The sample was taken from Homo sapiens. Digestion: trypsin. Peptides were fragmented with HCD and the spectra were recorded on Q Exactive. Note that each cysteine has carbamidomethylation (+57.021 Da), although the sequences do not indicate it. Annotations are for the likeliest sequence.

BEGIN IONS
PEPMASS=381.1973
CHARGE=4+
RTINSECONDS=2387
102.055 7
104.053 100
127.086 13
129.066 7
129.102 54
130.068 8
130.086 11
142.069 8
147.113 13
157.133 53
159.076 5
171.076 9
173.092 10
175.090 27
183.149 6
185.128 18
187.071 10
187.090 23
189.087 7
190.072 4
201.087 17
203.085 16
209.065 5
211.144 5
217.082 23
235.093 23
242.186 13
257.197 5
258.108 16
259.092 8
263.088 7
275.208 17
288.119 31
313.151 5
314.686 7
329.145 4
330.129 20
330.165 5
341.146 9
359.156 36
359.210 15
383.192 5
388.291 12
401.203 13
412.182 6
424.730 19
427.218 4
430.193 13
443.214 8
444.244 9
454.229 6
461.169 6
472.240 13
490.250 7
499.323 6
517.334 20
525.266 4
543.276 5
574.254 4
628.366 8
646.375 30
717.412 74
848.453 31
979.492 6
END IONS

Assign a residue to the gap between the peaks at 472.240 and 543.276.
The residue mass of alanine (A) is 71.037, which matches the gap of 71.036.

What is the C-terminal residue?
Lysine, i.e. K.

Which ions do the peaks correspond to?
y1 +K (147.113); y2 +K (275.208); y3 +L (388.291); y4 +E (517.334); y5 +E (646.375); y6 +A (717.412); y6++ (359.210); y7 +M (848.453); y7++ (424.730); y8 +M (979.492); y8++ (490.250); b2 +AI (185.128); b4 +TD (401.203); b5 +A (472.240); b6 +A (543.276); y1-H2O (129.102); y1-NH3 (130.086); y2-H2O (257.197); y4-H2O (499.323); y5-H2O (628.366); y5-H2O++ (314.686); b4-H2O (383.192); b5-H2O (454.229); b6-H2O (525.266); a2 (157.133); a5 (444.244); int(DA-CO) (159.076); int(AE-CO) (173.092); int(AM-CO) (175.090); int(DA) (187.071); int(TD-CO) (189.087); int(AE) (201.087); int(AM) (203.085); int(TD) (217.082); int(MM-CO) (235.093); int(LK) (242.186); int(DAA) (258.108); int(EE) (259.092); int(MM) (263.088); int(TDA) (288.119); int(AEE) (330.129); int(ITD) (330.165); int(TDAA) (359.156); int(AEEL) (443.214); int(MAEE) (461.169); imm(E) (102.055); imm(M) (104.053)

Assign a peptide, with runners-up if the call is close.
AITDAAMMAEELKK [high, 99%]

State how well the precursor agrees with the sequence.
theoretical_mz=381.1967; error=+1.5 ppm.

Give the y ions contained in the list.
y1, y2, y3, y4, y5, y6, y7 and y8.

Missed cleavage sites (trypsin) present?
Uncut after K13; total 1.